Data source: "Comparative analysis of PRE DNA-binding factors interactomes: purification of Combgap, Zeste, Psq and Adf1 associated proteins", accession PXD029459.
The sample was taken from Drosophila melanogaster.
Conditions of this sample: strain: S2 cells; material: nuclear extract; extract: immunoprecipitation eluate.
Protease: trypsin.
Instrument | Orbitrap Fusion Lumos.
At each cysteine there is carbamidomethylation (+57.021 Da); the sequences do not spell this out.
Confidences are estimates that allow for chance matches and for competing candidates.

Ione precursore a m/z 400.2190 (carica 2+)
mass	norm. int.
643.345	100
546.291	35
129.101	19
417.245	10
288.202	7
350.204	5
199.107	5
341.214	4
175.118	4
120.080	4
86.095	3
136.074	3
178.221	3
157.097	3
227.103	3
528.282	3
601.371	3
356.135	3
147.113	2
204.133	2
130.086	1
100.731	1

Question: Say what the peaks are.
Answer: 175.118 y1+ +R | 288.202 y2+ +L | 417.245 y3+ +E | 546.291 y4+ +E | 643.345 y5+ +P | 157.097 b2+ +GV | 528.282 y4-H2O+ | 129.101 a2+ | 199.107 int PE-CO | 227.103 int PE | 86.095 imm. L/I

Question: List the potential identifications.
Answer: GVPEELR
Estimated probability: 99%
Other possibilities: none close

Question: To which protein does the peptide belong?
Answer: Miles to go, isoform E (mtgo, B7YZW3), residues 1416 to 1422 (other genes whose proteins hold it: 3).

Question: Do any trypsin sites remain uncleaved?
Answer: No site was missed.

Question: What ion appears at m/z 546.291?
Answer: Peak at m/z 546.291, assigned y4+: the last 4 residues (EELR), charge 1+.

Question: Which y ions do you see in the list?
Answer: y1, y2, y3, y4 and y5.